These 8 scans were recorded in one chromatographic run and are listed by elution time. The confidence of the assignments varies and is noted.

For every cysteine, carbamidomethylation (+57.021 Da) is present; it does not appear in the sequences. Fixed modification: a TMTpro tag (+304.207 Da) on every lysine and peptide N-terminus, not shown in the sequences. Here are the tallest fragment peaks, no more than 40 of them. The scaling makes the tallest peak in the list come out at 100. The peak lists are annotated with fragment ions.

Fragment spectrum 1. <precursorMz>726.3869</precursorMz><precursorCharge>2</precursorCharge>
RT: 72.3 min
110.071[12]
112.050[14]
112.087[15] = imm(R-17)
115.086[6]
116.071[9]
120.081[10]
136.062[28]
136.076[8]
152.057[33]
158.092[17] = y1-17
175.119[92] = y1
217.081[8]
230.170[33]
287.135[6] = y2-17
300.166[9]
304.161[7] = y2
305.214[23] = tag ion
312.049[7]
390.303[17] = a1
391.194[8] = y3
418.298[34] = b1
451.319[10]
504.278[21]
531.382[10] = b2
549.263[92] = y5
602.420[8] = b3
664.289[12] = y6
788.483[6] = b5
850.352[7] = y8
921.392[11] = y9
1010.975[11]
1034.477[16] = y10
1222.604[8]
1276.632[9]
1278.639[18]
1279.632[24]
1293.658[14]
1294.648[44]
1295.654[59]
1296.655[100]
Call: LLAGEDGTSER [99%]

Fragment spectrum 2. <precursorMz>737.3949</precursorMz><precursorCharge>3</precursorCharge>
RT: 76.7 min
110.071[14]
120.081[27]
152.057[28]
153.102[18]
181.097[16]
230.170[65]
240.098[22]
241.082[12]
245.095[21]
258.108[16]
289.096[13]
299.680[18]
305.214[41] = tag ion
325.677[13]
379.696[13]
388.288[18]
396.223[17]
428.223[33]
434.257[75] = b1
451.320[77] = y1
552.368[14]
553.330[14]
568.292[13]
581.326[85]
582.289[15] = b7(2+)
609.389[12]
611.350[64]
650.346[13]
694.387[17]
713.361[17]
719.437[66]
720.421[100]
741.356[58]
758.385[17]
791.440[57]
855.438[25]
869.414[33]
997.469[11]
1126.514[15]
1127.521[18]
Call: ERWGSNELPAEEGK [60%]
Another precursor seems to contribute: EFCQQEVEPM(ox)CK (3+), giving b2 581.326, y2 611.350, b3 741.356, y3 758.385, y4 855.438, b4 869.414, b5 997.469, b6 1126.514

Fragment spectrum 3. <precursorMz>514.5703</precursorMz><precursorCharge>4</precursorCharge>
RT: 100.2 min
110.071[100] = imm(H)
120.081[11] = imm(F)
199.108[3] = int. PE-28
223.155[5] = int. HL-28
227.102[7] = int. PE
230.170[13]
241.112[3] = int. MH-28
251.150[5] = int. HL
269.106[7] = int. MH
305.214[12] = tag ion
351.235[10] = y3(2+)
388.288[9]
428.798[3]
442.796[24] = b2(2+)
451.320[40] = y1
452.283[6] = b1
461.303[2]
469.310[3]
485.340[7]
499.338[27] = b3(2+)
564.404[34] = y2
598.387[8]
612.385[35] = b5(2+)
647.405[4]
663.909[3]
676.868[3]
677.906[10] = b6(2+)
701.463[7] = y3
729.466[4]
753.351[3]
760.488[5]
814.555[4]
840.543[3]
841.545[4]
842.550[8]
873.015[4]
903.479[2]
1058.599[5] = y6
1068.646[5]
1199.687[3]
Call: FKIPEMHLK [99%]

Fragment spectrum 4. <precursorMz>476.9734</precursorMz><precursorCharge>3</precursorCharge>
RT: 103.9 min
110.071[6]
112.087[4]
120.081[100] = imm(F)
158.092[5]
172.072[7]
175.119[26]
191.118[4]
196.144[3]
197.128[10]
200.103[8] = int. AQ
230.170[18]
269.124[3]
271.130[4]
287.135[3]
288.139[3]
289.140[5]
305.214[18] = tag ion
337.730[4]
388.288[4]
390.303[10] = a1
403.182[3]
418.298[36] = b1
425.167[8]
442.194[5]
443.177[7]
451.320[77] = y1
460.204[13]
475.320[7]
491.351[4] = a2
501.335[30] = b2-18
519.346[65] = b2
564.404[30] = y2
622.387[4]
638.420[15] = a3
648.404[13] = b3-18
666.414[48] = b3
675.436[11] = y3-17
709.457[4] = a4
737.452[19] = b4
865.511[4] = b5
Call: LTFAQLK [99%]

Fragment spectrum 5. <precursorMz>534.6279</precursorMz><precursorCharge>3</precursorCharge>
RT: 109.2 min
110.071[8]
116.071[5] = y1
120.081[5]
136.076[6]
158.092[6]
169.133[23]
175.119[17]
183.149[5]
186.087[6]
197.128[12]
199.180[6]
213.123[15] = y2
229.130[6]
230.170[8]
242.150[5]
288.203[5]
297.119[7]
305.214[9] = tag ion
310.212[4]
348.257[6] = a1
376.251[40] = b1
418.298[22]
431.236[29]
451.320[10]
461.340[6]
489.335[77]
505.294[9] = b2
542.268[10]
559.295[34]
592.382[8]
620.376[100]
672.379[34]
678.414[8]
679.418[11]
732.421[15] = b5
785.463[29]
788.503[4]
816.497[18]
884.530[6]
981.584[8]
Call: AELGGISELASGPP [90%]

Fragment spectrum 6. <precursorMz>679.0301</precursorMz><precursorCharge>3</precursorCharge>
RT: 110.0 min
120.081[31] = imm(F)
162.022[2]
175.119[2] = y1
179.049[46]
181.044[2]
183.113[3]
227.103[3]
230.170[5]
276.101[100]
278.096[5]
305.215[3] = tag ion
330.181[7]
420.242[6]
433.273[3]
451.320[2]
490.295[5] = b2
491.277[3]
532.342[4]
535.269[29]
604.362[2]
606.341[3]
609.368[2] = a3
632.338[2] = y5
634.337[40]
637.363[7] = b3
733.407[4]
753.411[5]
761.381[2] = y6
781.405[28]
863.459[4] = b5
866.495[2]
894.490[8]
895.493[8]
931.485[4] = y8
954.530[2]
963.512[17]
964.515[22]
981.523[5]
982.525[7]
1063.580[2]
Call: GQFPELQGLEQEVTR [90%]

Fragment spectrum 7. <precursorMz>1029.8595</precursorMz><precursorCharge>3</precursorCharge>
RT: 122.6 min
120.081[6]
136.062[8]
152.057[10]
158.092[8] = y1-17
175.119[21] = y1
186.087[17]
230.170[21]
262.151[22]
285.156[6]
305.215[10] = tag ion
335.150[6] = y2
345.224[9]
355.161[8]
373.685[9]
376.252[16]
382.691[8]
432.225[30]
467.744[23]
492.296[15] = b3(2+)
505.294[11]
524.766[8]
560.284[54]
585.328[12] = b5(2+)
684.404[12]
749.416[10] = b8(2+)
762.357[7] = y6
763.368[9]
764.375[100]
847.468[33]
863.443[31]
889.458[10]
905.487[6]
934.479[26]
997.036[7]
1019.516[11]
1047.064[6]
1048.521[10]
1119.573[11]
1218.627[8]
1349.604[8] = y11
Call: KMDADLSQLQTEVEEAVQECR [90%]

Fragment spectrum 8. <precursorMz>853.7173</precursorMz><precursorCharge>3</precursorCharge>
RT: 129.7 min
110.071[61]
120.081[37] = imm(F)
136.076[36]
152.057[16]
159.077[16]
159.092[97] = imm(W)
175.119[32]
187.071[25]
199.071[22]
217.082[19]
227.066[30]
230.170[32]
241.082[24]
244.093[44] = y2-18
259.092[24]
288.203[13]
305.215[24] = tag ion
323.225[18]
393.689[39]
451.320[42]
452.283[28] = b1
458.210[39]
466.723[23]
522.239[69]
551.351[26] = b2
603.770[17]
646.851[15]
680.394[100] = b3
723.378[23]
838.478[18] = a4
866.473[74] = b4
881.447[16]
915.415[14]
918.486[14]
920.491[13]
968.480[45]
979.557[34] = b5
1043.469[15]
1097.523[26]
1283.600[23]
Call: FVEWLQNAEEESESEGEEN [90%]

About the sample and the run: Organism(s): Homo sapiens. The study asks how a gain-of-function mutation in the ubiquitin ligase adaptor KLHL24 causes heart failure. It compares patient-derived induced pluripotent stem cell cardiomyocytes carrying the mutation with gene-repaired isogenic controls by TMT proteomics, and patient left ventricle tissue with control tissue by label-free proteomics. Enzymatic digestion was performed using trypsin. MS2 spectra: HCD, acquired on Orbitrap Exploris 480.